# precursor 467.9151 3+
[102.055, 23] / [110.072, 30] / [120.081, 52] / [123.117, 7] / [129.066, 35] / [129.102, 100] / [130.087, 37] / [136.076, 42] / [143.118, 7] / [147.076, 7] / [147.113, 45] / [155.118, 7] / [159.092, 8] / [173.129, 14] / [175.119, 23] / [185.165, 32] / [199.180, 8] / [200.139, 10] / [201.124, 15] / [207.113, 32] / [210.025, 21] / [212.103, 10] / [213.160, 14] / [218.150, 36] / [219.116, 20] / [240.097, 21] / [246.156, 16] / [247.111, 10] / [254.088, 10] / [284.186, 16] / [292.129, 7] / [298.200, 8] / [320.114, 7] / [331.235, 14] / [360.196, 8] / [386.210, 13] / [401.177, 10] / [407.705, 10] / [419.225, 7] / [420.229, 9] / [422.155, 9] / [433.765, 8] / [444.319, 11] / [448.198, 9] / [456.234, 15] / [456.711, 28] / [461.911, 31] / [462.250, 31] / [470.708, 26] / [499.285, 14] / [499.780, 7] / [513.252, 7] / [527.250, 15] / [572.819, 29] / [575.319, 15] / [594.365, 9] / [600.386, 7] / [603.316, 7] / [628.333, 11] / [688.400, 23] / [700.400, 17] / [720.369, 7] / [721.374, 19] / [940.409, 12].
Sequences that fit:
  EQFMREHLIAK [99%]
PTMs: none
Formula: C62H100N18O17S
Calculated mass: 1400.7235 Da
Explained intensity: 49%
Cleavages seen: 7 of 10
Protein match: Uncharacterized protein (Esi_0228_0033, D7FS72)
Protein positions: 38-48
Organism: Ectocarpus siliculosus
Order taken from the database: E1-Q2, R5-H7
Peak annotations: 102.055 -> a1 | 110.072 -> imm. H | 120.081 -> imm. F | 129.102 -> y1-H2O | 130.087 -> y1-NH3 | 147.113 -> y1 | 200.139 -> y2-H2O | 201.124 -> y2-NH3 | 218.150 -> y2 | 240.097 -> b2-H2O | 331.235 -> y3 | 433.765 -> y7²⁺ | 444.319 -> y4 | 461.911 -> p-H2O³⁺ | 462.250 -> p-H2O³⁺ 13C | 470.708 -> b7-H2O²⁺ | 499.285 -> y8²⁺ | 527.250 -> b8-H2O²⁺ | 572.819 -> y9²⁺ | 628.333 -> y10-NH3²⁺ | 940.409 -> b7-H2O

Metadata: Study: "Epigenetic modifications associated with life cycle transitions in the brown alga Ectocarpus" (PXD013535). The analysed material came from Ectocarpus siliculosus. The sample: strain: Ec32; material: histones from isolated nuclei; extract: acid-extracted histones, SDS-PAGE gel band, protease digest. Enzyme: trypsin. Which instrument and fragmentation? Q Exactive HF-X and HCD.